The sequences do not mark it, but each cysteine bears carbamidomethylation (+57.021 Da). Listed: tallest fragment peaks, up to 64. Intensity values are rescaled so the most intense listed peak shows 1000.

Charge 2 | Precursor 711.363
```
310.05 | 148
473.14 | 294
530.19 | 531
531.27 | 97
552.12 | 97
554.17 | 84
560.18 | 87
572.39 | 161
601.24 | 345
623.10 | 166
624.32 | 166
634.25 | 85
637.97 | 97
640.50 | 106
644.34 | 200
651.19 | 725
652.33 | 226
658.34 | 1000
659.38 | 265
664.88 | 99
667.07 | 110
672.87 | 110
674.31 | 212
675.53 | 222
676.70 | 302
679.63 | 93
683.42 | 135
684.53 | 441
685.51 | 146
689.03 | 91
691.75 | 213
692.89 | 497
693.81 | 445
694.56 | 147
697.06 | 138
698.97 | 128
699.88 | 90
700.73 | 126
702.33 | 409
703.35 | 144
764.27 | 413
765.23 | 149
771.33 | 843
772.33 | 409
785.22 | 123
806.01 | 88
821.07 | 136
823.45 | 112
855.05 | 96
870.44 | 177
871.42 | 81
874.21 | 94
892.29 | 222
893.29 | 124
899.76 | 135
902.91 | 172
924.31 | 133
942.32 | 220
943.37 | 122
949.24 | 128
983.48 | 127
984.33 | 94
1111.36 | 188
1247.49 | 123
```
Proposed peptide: YDCLVIGAGGAGLR
Conf.: about even, 50%
Could also be: YDCLVLGAGGAGLR (about even, 50%)
Mass alone cannot separate the I and L versions.
Observed mass: 1420.711 Da
Fragment ions (best match): 473.14 (y5), 530.19 (y6), 531.27 (y6 13C), 552.12 (b4), 572.39 (y12++), 601.24 (y7), 623.10 (a5), 651.19 (b5), 652.33 (b5 13C), 658.34 (y8), 659.38 (y8 13C), 702.33 (p-H2O++), 764.27 (b6), 765.23 (b6 13C), 771.33 (y9), 772.33 (y9 13C), 870.44 (y10), 871.42 (y10 13C), 892.29 (b8), 893.29 (b8 13C), 949.24 (b9), 983.48 (y11), 984.33 (y11 13C), 1247.49 (b13)

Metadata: The material is from Pieris rapae rapae. Conditions of this sample: health: wild-caught adult male. Proteolysis: trypsin. Setup: Orbitrap Fusion Lumos, CID. MS2 resolution: low (0.5 m/z tolerance).